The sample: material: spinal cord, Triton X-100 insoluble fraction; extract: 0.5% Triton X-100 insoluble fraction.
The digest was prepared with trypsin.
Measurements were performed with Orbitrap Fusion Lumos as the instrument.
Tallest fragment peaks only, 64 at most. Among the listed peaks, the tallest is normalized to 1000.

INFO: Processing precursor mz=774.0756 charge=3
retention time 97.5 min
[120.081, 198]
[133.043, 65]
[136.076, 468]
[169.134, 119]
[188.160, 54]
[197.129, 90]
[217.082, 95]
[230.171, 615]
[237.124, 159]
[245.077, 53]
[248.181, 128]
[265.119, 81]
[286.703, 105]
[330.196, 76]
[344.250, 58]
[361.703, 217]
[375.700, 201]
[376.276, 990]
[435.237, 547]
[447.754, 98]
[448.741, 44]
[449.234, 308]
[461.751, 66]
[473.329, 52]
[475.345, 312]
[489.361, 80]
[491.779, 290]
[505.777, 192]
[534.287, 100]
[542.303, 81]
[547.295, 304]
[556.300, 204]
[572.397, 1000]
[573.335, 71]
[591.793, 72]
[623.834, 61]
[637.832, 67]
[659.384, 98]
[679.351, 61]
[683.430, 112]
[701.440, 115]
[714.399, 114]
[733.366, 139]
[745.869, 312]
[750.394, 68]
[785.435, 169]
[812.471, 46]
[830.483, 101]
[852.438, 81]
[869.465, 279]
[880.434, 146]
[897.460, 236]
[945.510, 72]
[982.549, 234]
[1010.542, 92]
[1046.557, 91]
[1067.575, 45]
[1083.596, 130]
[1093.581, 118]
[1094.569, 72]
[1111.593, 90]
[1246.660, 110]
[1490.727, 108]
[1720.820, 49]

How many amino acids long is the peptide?
Peptide length = 15 residues.

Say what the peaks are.
120.08: immonium F
133.04: immonium C(cam)
136.08: immonium Y
169.13: internal PV-CO
197.13: internal PV
217.08: internal TD
230.17: tag ion
237.12: internal TY-CO
245.08: internal DE
265.12: internal TY
286.70: y3++
375.70: b4++
376.28: y1
449.23: b5++
475.35: y2
505.78: b6++
547.30: b7-H2O++
556.30: b7++
572.40: y3
573.34: b3-NH3
637.83: b8++
679.35: b9-H2O++
683.43: y4-H2O
701.44: y4
733.37: b4-NH3
745.87: b10++
750.39: b4
812.47: y5-H2O
830.48: y5
869.47: a5
880.43: b5-NH3
897.46: b5
945.51: y6
982.55: a6
1010.54: b6
1046.56: y7
1083.60: a7
1093.58: b7-H2O
1094.57: b7-NH3
1111.59: b7
1490.73: b10

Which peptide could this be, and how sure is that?
[+229.1629]-RGFC[+57.0215]FITYTDEEPVK[+229.1629] - almost certain, 99%

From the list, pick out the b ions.
b4, b5, b6, b7, b8 and b10.

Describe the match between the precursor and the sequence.
The theoretical value, m/z 774.0731, yields a relative error of +3.2 ppm.

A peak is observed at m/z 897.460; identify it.
m/z 897.460: b5, the first 5 residues (RGFCF), charge 1+.

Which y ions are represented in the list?
y1, y2, y3, y4, y5, y6 and y7.